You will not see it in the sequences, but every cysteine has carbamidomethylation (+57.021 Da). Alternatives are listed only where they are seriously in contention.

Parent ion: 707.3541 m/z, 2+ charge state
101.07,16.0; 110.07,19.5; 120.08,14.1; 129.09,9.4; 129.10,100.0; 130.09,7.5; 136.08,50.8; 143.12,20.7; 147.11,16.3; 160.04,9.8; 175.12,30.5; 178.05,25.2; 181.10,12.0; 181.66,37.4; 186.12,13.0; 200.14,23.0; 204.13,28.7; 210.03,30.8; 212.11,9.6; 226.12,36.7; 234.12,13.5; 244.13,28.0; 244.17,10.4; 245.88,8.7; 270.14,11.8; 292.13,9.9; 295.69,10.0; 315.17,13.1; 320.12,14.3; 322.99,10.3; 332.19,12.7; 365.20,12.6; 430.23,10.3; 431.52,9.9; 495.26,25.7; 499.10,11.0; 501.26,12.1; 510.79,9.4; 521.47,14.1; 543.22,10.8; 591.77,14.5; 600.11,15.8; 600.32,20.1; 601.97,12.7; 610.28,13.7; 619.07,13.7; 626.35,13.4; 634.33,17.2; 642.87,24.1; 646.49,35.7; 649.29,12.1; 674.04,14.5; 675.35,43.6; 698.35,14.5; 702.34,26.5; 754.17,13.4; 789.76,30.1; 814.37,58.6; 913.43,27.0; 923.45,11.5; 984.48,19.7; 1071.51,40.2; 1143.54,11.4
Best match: VDKSAVGFDYQGK (prob. 99%)
Modified residues: none | Chemical formula: C63H96N16O21 | Calculated mass: 1412.6936 Da | Intensity explained: 42% | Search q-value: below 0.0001
Matched peaks:
101.07 imm Q
120.08 imm F
129.10 y1-18
130.09 y1-17
136.08 imm Y
147.11 y1
186.12 y2-18
204.13 y2
315.17 y3-17
320.12 internal-GFD
332.19 y3
430.23 b4
495.26 y4
501.26 b5
600.32 y11(2+)
610.28 y5
649.29 y12-17(2+)
698.35 precursor-18(2+)
814.37 y7
913.43 y8
984.48 y9
1071.51 y10

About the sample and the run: Organism of origin: Mus musculus. Experimental condition: material: keratinocytes; genotype: Cre-inducible TurboID-MAP3K1 transgenic. The protease used was trypsin. The instrument in this experiment was Orbitrap Eclipse; ions were fragmented by HCD.